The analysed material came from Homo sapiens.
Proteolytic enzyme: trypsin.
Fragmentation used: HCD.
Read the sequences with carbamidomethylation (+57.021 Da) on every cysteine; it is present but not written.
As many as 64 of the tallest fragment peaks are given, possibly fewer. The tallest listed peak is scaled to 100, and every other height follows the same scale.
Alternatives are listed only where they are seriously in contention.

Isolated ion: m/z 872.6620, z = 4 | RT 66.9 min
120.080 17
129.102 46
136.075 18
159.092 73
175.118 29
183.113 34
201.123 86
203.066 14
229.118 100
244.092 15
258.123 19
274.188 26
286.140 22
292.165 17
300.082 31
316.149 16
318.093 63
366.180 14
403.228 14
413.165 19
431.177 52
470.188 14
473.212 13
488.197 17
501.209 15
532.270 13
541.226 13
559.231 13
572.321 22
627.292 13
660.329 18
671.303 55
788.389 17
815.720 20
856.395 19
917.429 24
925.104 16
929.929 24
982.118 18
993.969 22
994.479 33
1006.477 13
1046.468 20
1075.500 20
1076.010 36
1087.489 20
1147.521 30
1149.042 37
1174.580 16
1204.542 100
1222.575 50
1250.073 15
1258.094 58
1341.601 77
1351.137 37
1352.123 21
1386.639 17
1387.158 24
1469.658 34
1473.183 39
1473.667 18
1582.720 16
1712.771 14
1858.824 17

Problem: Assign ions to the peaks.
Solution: 175.12 = y1 +R, 274.19 = y2 +V, 403.23 = y3 +E, 532.27 = y4 +E, 660.33 = y5 +Q, 788.39 = y6 +Q, 917.43 = y7 +E, 1046.47 = y8 +E, 1147.52 = y9 +T, 1204.54 = y10 +G, 1341.60 = y11 +H, 671.30 = y11++, 1469.66 = y12 +Q, 856.40 = y14++ +EL, 929.93 = y15++ +F, 993.97 = y16++ +K, 1075.50 = y17++ +Y, 1149.04 = y18++ +F, 1222.58 = y19++ +F, 1258.09 = y20++ +A, 1351.14 = y21++ +W, 1386.64 = y22++ +A, 982.12 = y24+++ +GD, 229.12 = b2 +ID, 316.15 = b3 +S, 431.18 = b4 +D, 258.12 = y4-NH3++, 413.17 = b4-H2O, 201.12 = a2, 203.07 = int DS, 244.09 = int GDA, 286.14 = int DLG, 292.17 = int YK, 300.08 = int DSD-H2O, 318.09 = int DSD, 366.18 = int AFF, 488.20 = int TEEQ, 120.08 = immonium F, 136.08 = immonium Y, 159.09 = immonium W, 994.48 = y16++ 13C, 1076.01 = y17++ 13C

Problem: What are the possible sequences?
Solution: IDSDLGDAWAFFYKFELQHGTEEQQEEVR
Confidence: confident, 99%

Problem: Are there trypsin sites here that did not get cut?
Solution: After K14; 1 in total.